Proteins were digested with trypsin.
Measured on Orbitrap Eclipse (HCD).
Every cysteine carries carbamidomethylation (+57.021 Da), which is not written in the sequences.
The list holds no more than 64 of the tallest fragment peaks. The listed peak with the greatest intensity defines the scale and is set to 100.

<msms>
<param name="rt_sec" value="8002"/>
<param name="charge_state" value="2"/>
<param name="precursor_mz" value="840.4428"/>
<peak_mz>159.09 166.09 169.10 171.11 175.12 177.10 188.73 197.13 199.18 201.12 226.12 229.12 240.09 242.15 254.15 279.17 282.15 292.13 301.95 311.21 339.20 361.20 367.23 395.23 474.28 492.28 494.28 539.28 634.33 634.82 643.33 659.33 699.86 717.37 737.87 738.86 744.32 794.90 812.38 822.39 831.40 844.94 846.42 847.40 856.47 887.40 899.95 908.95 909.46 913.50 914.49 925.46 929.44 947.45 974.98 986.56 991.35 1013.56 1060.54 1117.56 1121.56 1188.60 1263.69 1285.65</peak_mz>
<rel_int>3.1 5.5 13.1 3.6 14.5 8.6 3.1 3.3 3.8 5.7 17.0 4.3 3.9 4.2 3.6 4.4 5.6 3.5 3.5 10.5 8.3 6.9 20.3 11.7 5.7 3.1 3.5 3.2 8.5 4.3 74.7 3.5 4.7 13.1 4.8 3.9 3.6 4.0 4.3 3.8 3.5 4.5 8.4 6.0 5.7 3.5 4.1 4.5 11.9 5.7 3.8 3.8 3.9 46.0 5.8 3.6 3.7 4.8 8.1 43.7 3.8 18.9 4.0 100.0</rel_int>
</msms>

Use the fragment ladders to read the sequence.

Neutral mass 1678.871 Da (precursor m/z 840.4428, 2+).

y series, reading in from the C-terminus, initial value water plus a proton (19.018):
y1 175.12: +156.10 = R
y2 361.20: +186.08 = W
y3 474.28: +113.08 = L/I
y5 717.37: +243.09 = a gap that could be D + Q, or E + N, or G + W
y6 846.42: +129.05 = E
y7 947.45: +101.03 = T
y8 1060.54: +113.09 = L/I
y9 1117.56: +57.02 = G
y10 1188.60: +71.04 = A
y11 1285.65: +97.05 = P
From the end of the y ladder to the whole peptide (MH+): 394.23 = an unread stretch

b ladder, starting at 1.007 for a proton, read from the N-terminus:
b ion 282.15: +281.14 = an unread stretch
b ion 395.23: +113.08 = L/I
b ion 492.28: +97.05 = P

These steps get as far as (281.14 Da)LPAGLTE(243.09 Da)LWR, leaving the gaps open. Each L may be isoleucine.

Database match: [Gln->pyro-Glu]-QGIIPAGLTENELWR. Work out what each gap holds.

[Gln->pyro-Glu]-QGI weighs 281.138, for the gap of 281.14.
NE weighs 243.086, for the gap of 243.09.
Its calculated mass is 1678.868 Da, and the precursor gives 1678.871.

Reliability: 0.99
Interpreted peaks: y11 = 1285.65; y11++ = 643.33; y7 = 947.45; y9 = 1117.56; a4 = 367.23; y10 = 1188.60; int(PAG) = 226.12; y1 = 175.12; int(PA) = 169.10; y5 = 717.37; b4 = 395.23; y11-H2O++ = 634.33; y6 = 846.42; int(IPAG) = 339.20; y8 = 1060.54; y2 = 361.20; y3 = 474.28; b3 = 282.15; y11-NH3++ = 634.82; int(AGL) = 242.15; y7-H2O = 929.44; int(GI) = 171.11; a3 = 254.15; immonium W = 159.09; b5 = 492.28